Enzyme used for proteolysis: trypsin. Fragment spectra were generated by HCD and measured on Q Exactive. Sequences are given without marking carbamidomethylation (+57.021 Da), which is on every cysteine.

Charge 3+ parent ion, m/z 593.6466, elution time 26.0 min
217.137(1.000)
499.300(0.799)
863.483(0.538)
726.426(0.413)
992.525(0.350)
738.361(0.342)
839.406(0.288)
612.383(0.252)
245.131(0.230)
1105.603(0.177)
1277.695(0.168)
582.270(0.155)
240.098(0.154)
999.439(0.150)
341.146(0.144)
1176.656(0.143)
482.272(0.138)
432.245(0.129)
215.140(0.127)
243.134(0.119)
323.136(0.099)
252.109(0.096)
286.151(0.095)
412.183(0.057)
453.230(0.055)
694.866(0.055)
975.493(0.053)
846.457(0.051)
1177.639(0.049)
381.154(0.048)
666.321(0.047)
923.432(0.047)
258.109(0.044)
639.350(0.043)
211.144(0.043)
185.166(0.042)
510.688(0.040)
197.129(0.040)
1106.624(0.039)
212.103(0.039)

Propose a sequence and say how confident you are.
MLEQTALEHNIPVQR (near certain, 99%)

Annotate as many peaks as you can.
499.300 is y4 | 612.383 is y5 | 726.426 is y6 | 863.483 is y7 | 432.245 is y7^2+ | 992.525 is y8 | 1105.603 is y9 | 1176.656 is y10 | 1277.695 is y11 | 639.350 is y11^2+ | 245.131 is b2 | 286.151 is y2-NH3 | 482.272 is y4-NH3 | 846.457 is y7-NH3 | 975.493 is y8-NH3 | 694.866 is y12-NH3^2+ | 217.137 is a2 | 197.129 is int. PV | 211.144 is int. IP | 215.140 is int. LE-CO | 240.098 is int. EQ-H2O | 243.134 is int. LE | 252.109 is int. HN | 258.109 is int. EQ | 381.154 is int. EHN

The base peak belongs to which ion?
The signal at m/z 217.137 corresponds to a2, namely the first 2 residues (ML), charge 1+, minus CO.